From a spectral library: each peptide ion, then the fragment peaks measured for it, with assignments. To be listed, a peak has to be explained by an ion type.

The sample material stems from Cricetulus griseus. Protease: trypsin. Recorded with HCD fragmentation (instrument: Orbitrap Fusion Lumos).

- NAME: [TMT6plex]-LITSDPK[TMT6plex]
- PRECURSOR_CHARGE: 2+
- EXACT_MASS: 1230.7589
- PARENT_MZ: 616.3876
230.170   455 [tag ion]; 315.260   118 [a1]; 343.255   251 [b1]; 376.277   97 [y1]; 428.344   33 [a2]; 456.338   131 [b2];
473.328   999 [y2]; 557.387   59 [b3]; 570.341   13 [y3-18]; 588.356   24 [y3]; 607.381   12 [prec-18^2+]; 626.409   14 [b4-18];
644.419   38 [b4]; 675.388   22 [y4]; 741.435   27 [b5-18]; 759.445   506 [b5]; 776.436   57 [y5]; 889.520   49 [y6]
Reliability: confident

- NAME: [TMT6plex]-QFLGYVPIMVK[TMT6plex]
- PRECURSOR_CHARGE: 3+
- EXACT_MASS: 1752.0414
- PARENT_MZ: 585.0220
120.081   80 [imm(F)]; 136.076   514 [imm(Y)]; 183.149   459 [PI-28 internal]; 211.144   248 [PI internal]; 230.170   357 [tag ion]; 358.229   191 [b1];
376.276   420 [y1]; 475.344   427 [y2]; 505.298   331 [b2]; 606.385   896 [y3]; 618.381   194 [b3]; 675.403   999 [b4];
719.470   225 [y4]; 810.472   573 [a5]; 816.523   409 [y5]; 838.466   686 [b5]; 909.541   65 [a6]; 937.535   211 [b6]
Reliability: confident

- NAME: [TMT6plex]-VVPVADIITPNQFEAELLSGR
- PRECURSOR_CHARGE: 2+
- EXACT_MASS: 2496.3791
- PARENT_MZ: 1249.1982
120.081   48 [imm(F)]; 169.134   49 [VP-28 internal]; 175.119   67 [y1]; 197.128   65 [VP internal]; 212.103   43 [PN internal]; 230.170   812 [tag ion];
232.141   22 [y2]; 268.166   44 [PVA internal]; 301.244   502 [a1]; 319.173   37 [y3]; 329.239   999 [b1]; 340.162   72 [PNQ internal];
383.193   183 [PVAD internal]; 400.312   146 [a2]; 428.307   609 [b2]; 432.256   34 [y4]; 487.230   30 [PNQF internal]; 496.277   66 [PVADI internal];
525.359   39 [b3]; 545.341   109 [y5]; 596.434   33 [a4]; 616.272   34 [PNQFE internal]; 624.428   61 [b4]; 674.383   24 [y6];
687.310   26 [PNQFEA internal]; 695.466   31 [b5]; 745.420   110 [y7]; 810.492   245 [b6]; 874.463   26 [y8]; 923.576   71 [b7];
1021.530   32 [y9]; 1036.660   41 [b8]; 1137.706   41 [b9]; 1246.608   29 [y11-17]; 1360.684   176 [y12]; 1361.688   197 [y12 iso1];
1461.732   64 [y13]; 1462.734   88 [y13 iso1]; 1574.817   77 [y14]; 1575.819   89 [y14 iso1]; 1687.897   98 [y15]; 1802.922   27 [y16];
1803.926   46 [y16 iso1]; 1873.962   25 [y17]
Reliability: confident